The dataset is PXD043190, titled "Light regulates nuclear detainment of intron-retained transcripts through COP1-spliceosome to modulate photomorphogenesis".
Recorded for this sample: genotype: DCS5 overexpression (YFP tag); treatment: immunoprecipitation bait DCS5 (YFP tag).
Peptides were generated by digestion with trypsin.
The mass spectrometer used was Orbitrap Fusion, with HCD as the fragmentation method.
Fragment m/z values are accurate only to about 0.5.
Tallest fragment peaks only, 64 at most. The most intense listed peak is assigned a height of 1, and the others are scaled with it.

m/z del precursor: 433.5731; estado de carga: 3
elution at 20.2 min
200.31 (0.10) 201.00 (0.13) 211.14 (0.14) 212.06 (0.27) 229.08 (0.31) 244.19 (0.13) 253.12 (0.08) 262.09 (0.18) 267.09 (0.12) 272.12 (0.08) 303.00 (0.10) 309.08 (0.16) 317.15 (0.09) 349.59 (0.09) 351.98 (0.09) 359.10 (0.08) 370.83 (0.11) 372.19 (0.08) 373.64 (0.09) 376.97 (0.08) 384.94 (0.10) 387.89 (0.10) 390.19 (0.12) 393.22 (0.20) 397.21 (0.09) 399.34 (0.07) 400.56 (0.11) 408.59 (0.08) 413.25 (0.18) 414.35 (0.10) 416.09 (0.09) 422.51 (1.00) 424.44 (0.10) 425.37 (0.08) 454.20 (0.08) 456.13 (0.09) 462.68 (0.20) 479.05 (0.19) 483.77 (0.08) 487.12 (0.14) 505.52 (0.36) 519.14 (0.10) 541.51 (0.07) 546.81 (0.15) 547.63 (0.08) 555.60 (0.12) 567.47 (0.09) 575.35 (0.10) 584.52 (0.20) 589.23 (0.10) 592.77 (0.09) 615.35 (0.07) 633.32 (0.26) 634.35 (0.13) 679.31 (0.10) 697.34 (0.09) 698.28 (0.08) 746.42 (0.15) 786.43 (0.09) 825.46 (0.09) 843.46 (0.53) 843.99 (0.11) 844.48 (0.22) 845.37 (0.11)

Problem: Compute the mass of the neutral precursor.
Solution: A neutral mass of 1297.697 Da follows from (m/z − 1.00728) × 3.

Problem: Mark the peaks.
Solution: 262.09 is y2 +DK, 390.19 is y3 +K, 253.12 is y4^2 +D, 633.32 is y5 +K, 317.15 is y5^2, 746.42 is y6 +I, 373.64 is y6^2, 843.46 is y7 +P, 422.51 is y7^2, 479.05 is y8^2 +I, 592.77 is y10^2 +NN, 229.08 is b2 +NN, 456.13 is b4 +NI, 372.19 is y3-H2O, 615.35 is y5-H2O, 212.06 is b2-NH3 or y5^3, 634.35 is y5 13C

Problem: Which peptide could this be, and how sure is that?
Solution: {"NNNIPIKDKDK": "confident, 99%"}